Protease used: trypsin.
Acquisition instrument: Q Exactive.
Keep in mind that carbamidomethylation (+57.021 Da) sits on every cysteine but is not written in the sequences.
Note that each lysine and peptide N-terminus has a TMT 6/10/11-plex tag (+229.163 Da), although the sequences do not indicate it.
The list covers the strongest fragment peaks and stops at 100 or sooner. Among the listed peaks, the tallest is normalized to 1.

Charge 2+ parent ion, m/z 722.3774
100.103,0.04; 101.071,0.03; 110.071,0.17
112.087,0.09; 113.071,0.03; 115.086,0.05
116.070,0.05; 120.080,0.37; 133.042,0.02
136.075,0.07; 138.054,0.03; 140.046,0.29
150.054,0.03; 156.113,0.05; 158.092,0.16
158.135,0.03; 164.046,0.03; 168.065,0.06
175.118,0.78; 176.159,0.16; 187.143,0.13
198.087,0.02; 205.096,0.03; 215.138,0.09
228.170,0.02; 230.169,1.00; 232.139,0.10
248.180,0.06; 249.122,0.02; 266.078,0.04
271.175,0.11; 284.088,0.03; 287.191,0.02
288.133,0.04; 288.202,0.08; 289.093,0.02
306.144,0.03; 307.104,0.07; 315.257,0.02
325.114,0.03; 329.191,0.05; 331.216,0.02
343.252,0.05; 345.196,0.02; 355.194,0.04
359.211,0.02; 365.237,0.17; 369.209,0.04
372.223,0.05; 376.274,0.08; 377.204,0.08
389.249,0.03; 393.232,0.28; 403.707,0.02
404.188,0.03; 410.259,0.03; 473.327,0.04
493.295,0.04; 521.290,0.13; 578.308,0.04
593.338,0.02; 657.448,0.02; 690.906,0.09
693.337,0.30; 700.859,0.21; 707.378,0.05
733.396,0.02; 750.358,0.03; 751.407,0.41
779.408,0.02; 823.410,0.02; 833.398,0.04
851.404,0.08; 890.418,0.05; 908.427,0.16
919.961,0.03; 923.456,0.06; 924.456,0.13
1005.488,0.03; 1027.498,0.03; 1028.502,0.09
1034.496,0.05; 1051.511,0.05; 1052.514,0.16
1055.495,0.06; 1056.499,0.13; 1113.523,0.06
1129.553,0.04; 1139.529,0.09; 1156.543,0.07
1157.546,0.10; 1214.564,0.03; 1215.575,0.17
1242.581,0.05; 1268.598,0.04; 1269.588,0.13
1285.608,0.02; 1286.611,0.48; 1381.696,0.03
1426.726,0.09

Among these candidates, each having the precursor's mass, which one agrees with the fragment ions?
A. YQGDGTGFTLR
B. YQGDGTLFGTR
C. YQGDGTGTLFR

The answer is A, YQGDGTGFTLR.

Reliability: 99%
Annotation: imm(Q) (101.071); imm(R-NH3) (112.087); imm(F) (120.080); imm(Y) (136.075); y1-NH3 (158.092); y1 (175.118); TL-CO internal (187.143); GF internal (205.096); TL internal (215.138); intact tag (230.169); FT internal (249.122); y2-NH3 (271.175); TGF-H2O internal (288.133); y2 (288.202); TGF internal (306.144); a1 (365.237); y3-NH3 (372.223); y3 (389.249); b1 (393.232); a2 (493.295); b2 (521.290); b3 (578.308); y5 (593.338); b4 (693.337); y7-H2O (733.396); b5 (750.358); y7 (751.407); a6 (823.410); b6-H2O (833.398); b6 (851.404); b7-H2O (890.418); b7 (908.427); y9 (923.456); a8 (1027.498); y10 (1051.511); b8 (1055.495); b9 (1156.543)